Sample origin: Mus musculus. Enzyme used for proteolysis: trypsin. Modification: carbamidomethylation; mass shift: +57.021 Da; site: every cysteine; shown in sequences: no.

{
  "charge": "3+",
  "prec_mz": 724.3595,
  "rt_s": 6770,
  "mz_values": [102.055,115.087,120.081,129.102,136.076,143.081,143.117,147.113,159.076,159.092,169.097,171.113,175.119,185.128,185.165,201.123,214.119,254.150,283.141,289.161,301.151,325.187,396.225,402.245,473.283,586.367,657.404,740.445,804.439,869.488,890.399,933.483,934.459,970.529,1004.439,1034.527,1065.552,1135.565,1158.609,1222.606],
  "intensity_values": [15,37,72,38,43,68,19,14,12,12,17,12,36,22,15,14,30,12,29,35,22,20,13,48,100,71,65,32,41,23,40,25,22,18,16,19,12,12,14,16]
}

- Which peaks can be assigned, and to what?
  * 473.283 = y4
* 120.081 = F immonium
* 586.367 = y5
* 143.081 = b2
* 657.404 = y6
* 402.245 = y3
* 804.439 = y7
* 115.087 = a2
* 175.119 = y1
* 289.161 = y2
* 740.445 = y7-CH4SO
* 214.119 = b3
* 283.141 = b4-H2O
* 933.483 = y8
* 869.488 = y8-CH4SO
* 185.128 = internal-AL
* 301.151 = b4
* 1034.527 = y9
* 970.529 = y9-CH4SO
* 1222.606 = y11
* 102.055 = E immonium
* 1158.609 = y11-CH4SO
* 201.123 = internal-SL
* 396.225 = b5-H2O
* 159.076 = internal-AS

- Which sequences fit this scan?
  AAASLDTATFSTTEM[Oxidation]ALALNR 99%

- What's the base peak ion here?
  The peak at m/z 473.283 is y4: the last 4 residues (ALNR), charge 1+.